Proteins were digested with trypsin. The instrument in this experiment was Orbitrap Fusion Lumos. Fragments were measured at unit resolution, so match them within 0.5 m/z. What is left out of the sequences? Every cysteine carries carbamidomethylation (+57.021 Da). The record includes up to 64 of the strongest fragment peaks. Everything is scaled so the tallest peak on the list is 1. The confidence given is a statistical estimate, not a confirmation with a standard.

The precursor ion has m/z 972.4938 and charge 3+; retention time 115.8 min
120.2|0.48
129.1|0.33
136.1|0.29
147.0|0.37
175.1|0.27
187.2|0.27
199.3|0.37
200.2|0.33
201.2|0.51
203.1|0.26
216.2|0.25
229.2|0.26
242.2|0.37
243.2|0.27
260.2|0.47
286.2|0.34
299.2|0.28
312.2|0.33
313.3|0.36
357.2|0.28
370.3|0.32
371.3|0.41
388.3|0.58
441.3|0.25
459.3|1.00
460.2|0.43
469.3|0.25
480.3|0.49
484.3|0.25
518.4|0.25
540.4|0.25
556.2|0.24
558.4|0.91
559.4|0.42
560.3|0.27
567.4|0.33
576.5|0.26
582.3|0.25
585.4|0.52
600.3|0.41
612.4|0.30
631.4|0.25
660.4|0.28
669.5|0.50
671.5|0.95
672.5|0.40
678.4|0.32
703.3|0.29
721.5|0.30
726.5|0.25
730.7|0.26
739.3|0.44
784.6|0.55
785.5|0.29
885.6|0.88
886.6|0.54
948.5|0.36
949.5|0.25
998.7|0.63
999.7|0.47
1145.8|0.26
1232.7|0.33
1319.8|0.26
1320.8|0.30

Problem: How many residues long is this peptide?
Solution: It contains 29 residues.

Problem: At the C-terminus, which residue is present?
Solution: Lysine, i.e. K.

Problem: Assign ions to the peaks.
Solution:
| m/z | ion |
|---|---|
| 147.0 | y1 +K |
| 260.2 | y2 +L |
| 388.3 | y3 +Q |
| 459.3 | y4 +A |
| 558.4 | y5 +V |
| 671.5 | y6 +L |
| 784.6 | y7 +L |
| 885.6 | y8 +T |
| 998.7 | y9 +L |
| 1145.8 | y10 +F |
| 1232.7 | y11 +S |
| 1319.8 | y12 +S |
| 660.4 | y12++ |
| 203.1 | b2 +TT |
| 739.3 | b8 |
| 678.4 | b15++ |
| 129.1 | y1-H2O |
| 242.2 | y2-H2O |
| 370.3 | y3-H2O |
| 441.3 | y4-H2O |
| 540.4 | y5-H2O |
| 669.5 | b15-H2O++ |
| 175.1 | a2 |
| 120.2 | imm F |
| 460.2 | y4 iso1 |
| 559.4 | y5 iso1 |
| 672.5 | y6 iso1 |
| 785.5 | y7 iso1 |
| 886.6 | y8 iso1 |
| 999.7 | y9 iso1 |

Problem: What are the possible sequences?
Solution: TTTGSGSM(+15.99)TGSNAADLQSSFLTLLVAQLK (0.99)

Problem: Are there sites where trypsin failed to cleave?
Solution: There are none.

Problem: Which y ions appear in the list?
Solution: y1, y2, y3, y4, y5, y6, y7, y8, y9, y10, y11 and y12.

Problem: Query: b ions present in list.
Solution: b2, b8 and b15.

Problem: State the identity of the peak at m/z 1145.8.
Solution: m/z 1145.8 represents y10, namely the last 10 residues (FLTLLVAQLK), charge 1+.